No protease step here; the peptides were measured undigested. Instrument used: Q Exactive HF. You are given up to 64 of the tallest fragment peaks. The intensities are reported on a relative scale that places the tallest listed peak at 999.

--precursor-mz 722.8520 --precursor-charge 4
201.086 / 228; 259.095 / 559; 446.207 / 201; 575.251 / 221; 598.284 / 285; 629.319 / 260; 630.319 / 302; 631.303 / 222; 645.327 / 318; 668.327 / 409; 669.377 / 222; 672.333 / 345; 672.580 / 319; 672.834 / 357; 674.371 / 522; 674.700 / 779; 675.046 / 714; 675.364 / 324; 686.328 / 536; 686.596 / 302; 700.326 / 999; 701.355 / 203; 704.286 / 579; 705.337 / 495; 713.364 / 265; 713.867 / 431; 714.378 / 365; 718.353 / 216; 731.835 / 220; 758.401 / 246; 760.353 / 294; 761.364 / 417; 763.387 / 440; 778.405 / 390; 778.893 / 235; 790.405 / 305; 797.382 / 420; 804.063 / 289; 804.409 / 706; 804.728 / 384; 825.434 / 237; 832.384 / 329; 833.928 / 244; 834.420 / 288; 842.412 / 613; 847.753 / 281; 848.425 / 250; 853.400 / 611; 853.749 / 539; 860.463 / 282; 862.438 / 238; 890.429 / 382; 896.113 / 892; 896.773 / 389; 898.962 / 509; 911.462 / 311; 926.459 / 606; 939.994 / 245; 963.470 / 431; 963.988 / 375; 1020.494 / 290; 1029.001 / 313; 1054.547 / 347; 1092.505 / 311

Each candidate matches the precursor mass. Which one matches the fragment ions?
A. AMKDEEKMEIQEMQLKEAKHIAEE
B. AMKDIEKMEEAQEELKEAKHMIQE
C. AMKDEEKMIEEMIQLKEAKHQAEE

The peptide is AMKDEEKMEIQEMQLKEAKHIAEE (A).

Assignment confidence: secure
Matched peaks: 598.284 (y5), 926.459 (y8), 1054.547 (y9), 713.867 (y12^2), 778.405 (y13^2), 842.412 (y14^2), 898.962 (y15^2), 963.470 (y16^2), 1029.001 (y17^2), 686.328 (y17^3), 853.400 (y21^3), 896.113 (y22^3), 672.333 (y22^4), 446.207 (b4), 575.251 (b5), 704.286 (b6), 832.384 (b7), 731.835 (b12^2), 847.753 (b21^3), 259.095 (y2-H2O), 1020.494 (y17-NH3^2), 718.353 (prec-H2O^4), 672.580 (y22^4 isotope), 672.834 (y22^4 2nd isotope)